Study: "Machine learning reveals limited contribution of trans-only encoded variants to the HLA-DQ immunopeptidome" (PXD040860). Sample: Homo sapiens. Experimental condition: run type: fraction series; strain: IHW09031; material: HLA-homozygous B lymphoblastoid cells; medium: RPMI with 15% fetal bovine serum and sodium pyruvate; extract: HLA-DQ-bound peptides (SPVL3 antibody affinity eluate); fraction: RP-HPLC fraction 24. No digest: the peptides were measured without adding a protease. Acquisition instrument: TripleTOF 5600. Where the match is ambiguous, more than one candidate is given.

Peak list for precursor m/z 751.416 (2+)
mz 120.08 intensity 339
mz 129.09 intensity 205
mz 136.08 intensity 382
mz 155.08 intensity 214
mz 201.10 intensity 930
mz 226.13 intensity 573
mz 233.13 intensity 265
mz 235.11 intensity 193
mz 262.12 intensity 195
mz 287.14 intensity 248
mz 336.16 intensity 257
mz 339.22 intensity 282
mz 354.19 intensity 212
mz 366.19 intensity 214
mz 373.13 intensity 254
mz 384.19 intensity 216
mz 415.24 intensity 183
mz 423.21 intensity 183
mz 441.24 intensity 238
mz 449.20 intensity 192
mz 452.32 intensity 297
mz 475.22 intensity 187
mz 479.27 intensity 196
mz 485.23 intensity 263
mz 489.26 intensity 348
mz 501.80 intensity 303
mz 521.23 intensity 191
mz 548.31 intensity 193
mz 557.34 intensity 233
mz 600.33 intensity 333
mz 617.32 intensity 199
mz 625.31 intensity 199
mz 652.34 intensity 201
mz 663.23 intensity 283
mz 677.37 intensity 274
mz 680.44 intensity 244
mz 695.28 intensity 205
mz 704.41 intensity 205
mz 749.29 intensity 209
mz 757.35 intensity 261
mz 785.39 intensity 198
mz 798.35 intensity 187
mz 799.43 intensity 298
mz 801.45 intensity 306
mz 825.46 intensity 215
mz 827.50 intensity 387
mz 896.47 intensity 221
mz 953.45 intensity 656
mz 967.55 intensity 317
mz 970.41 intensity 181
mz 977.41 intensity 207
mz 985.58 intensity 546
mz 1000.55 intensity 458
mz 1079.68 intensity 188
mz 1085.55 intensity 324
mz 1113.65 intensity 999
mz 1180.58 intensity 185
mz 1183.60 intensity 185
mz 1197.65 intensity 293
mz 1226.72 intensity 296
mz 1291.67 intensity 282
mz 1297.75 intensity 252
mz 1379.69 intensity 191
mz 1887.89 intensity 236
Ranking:
1. LPKLIDFSAQIAEG (99%)
Modifications: none
Formula: C69H112N16O21
Cleavages seen: 8 of 13
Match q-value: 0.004
Assignments: b10 = 1113.65, b9 = 985.58, b7 = 827.50, b9-H2O = 967.55, b4 = 452.32, b11 = 1226.72, y12 = 1291.67, b12 = 1297.75, int(SAQ) = 287.14, b6 = 680.44, b10^2+ = 557.34, b10-H2O^2+ = 548.31